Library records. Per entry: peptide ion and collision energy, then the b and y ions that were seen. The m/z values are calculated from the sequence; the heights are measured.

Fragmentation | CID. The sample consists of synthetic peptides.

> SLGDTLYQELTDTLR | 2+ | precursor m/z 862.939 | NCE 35
288.203 20 y(2)
373.172 50 b(4)
389.251 120 y(3)
474.219 40 b(5)
504.278 270 y(4)
569.791 160 y(9)++
587.304 140 b(6)
605.325 410 y(5)
676.856 10 y(11)++
718.409 300 y(6)
734.370 10 y(12)++
750.367 140 b(7)
762.881 110 y(13)++
819.423 20 y(14)++
847.452 400 y(7)
878.425 50 b(8)
975.511 579 y(8)
1007.468 110 b(9)
1120.552 170 b(10)
1138.574 999 y(9)
1221.600 80 b(11)
1251.658 230 y(10)
1336.627 90 b(12)
1352.706 120 y(11)
1437.674 20 b(13)
1467.733 20 y(12)
1524.754 60 y(13)
1550.758 20 b(14)

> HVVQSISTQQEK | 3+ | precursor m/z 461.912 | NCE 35
276.155 67 y(2)
317.164 33 y(5)++
332.692 500 b(6)++
360.680 300 y(6)++
376.208 200 b(7)++
404.214 33 y(3)
532.273 67 y(4)
551.294 266 b(5)
619.312 67 b(11)++
633.320 133 y(5)
664.378 133 b(6)
720.352 999 y(6)

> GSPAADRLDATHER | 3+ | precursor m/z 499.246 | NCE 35
442.217 375 b(9)++
477.736 250 b(10)++
556.776 125 y(9)++
592.294 624 y(10)++
627.813 624 y(11)++
676.339 999 y(12)++

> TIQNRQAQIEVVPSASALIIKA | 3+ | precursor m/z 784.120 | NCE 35
331.234 30 y(3)
444.318 50 y(4)
470.752 20 b(8)++
485.800 170 y(10)++
527.294 60 b(9)++
535.334 40 y(11)++
557.402 20 y(5)
584.869 40 y(12)++
591.815 170 b(10)++
628.439 30 y(6)
641.349 509 b(11)++
690.883 480 b(12)++
715.471 40 y(7)
739.410 40 b(13)++
741.400 10 b(6)
812.437 20 b(7)
818.444 40 b(15)++
861.960 20 b(16)++
873.540 30 y(9)
897.479 30 b(17)++
940.496 50 b(8)
954.021 200 b(18)++
970.593 999 y(10)
1010.563 300 b(19)++
1053.580 40 b(9)
1067.105 769 b(20)++
1068.610 390 y(20)++
1069.662 150 y(11)
1168.730 60 y(12)
1182.623 20 b(10)
1281.691 30 b(11)
1297.773 20 y(13)
1380.759 90 b(12)

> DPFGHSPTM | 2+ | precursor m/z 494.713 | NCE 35
150.058 200 y(1)
213.087 110 b(2)
251.106 260 y(2)
277.622 60 b(5)++
315.139 20 y(6)++
321.138 10 b(6)++
348.159 190 y(3)
360.155 230 b(3)
369.664 160 b(7)++
388.673 649 y(7)++
417.177 80 b(4)
420.188 999 b(8)++
435.191 160 y(4)
437.200 500 y(8)++
554.236 150 b(5)
572.250 50 y(5)
629.271 400 y(6)
641.268 170 b(6)
738.321 539 b(7)
776.340 320 y(7)
839.368 949 b(8)
873.392 20 y(8)

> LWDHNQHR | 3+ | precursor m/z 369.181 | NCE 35
175.119 30 y(1)
277.643 30 y(4)++
300.171 150 b(2)
312.178 30 y(2)
333.653 20 b(5)++
346.173 220 y(5)++
403.686 969 y(6)++
415.198 30 b(3)
440.236 20 y(3)
466.212 20 b(7)++
496.726 999 y(7)++
554.279 30 y(4)

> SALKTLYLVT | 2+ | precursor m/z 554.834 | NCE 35
219.134 30 y(2)
332.218 10 y(3)
400.255 40 b(4)
445.771 130 b(8)++
495.281 999 y(4)
511.318 20 y(9)++
614.387 70 b(6)
777.451 50 b(7)
890.535 280 b(8)
950.592 10 y(8)
989.603 60 b(9)

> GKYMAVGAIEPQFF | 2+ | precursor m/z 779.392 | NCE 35
313.155 110 y(2)
441.213 20 y(3)
480.228 70 b(4)
538.266 829 y(4)
551.265 150 b(5)
623.318 80 b(12)++
650.333 739 b(6)
667.309 340 y(5)
696.853 629 b(13)++
707.354 70 b(7)
750.881 20 y(13)++
851.430 50 y(7)
891.476 659 b(9)
908.451 729 y(8)
1007.520 180 y(9)
1020.518 999 b(10)
1078.557 90 y(10)
1117.571 20 b(11)
1209.597 10 y(11)
1245.630 270 b(12)
1372.661 50 y(12)